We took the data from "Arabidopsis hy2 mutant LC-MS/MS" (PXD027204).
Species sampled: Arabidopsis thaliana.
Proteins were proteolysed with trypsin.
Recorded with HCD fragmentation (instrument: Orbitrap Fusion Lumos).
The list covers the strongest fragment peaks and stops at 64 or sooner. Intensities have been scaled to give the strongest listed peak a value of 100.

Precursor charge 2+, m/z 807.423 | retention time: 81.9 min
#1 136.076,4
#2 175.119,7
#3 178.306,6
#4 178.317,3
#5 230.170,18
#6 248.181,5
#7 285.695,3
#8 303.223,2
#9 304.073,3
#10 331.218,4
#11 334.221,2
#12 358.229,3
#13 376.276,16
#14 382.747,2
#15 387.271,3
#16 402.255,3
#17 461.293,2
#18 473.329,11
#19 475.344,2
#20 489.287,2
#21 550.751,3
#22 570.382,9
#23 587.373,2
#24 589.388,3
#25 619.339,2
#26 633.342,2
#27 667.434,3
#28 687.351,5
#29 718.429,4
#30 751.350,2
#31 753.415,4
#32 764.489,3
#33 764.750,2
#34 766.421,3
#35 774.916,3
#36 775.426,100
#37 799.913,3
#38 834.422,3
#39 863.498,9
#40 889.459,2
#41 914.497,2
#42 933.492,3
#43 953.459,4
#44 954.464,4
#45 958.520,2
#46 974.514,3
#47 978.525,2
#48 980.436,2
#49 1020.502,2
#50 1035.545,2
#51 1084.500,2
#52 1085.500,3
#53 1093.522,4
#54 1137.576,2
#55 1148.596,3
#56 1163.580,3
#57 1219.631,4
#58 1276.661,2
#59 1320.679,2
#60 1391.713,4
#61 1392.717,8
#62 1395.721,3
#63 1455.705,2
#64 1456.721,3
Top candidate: [TMT6plex]-TASM[Oxidation]DFVTELVR 90%
Elemental formula: C67[13C]4H117N16[15N]O23S | Calculated mass: 1612.8333 Da | Intensity explained: 52% | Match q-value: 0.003 | Precursor neutral mass: 1612.831 Da | Stretches of unproven order: F6-E9, L10-V11
Ion assignments:
#1 136.076,4 "unknown"
#2 175.119,7 "y1"
#3 178.306,6 "unknown"
#4 178.317,3 "unknown"
#5 230.170,18 "cleaved tag"
#6 248.181,5 "unknown"
#7 285.695,3 "unknown"
#8 303.223,2 "a1"
#9 304.073,3 "unknown"
#10 331.218,4 "b1"
#11 334.221,2 "unknown"
#12 358.229,3 "unknown"
#13 376.276,16 "unknown"
#14 382.747,2 "unknown"
#15 387.271,3 "y3"
#16 402.255,3 "b2"
#17 461.293,2 "a3"
#18 473.329,11 "unknown"
#19 475.344,2 "unknown"
#20 489.287,2 "b3"
#21 550.751,3 "unknown"
#22 570.382,9 "unknown"
#23 587.373,2 "unknown"
#24 589.388,3 "unknown"
#25 619.339,2 "unknown"
#26 633.342,2 "unknown"
#27 667.434,3 "unknown"
#28 687.351,5 "b5-CH4SO"
#29 718.429,4 "unknown"
#30 751.350,2 "b5"
#31 753.415,4 "unknown"
#32 764.489,3 "unknown"
#33 764.750,2 "unknown"
#34 766.421,3 "unknown"
#35 774.916,3 "unknown"
#36 775.426,100 "prec-CH4SO++"
#37 799.913,3 "unknown"
#38 834.422,3 "b6-CH4SO"
#39 863.498,9 "y7"
#40 889.459,2 "unknown"
#41 914.497,2 "unknown"
#42 933.492,3 "b7-CH4SO"
#43 953.459,4 "unknown"
#44 954.464,4 "unknown"
#45 958.520,2 "unknown"
#46 974.514,3 "unknown"
#47 978.525,2 "y8"
#48 980.436,2 "unknown"
#49 1020.502,2 "unknown"
#50 1035.545,2 "unknown"
#51 1084.500,2 "unknown"
#52 1085.500,3 "unknown"
#53 1093.522,4 "unknown"
#54 1137.576,2 "unknown"
#55 1148.596,3 "y10-CH4SO"
#56 1163.580,3 "b9-CH4SO"
#57 1219.631,4 "y11-CH4SO"
#58 1276.661,2 "b10-CH4SO"
#59 1320.679,2 "unknown"
#60 1391.713,4 "unknown"
#61 1392.717,8 "unknown"
#62 1395.721,3 "unknown"
#63 1455.705,2 "unknown"
#64 1456.721,3 "unknown"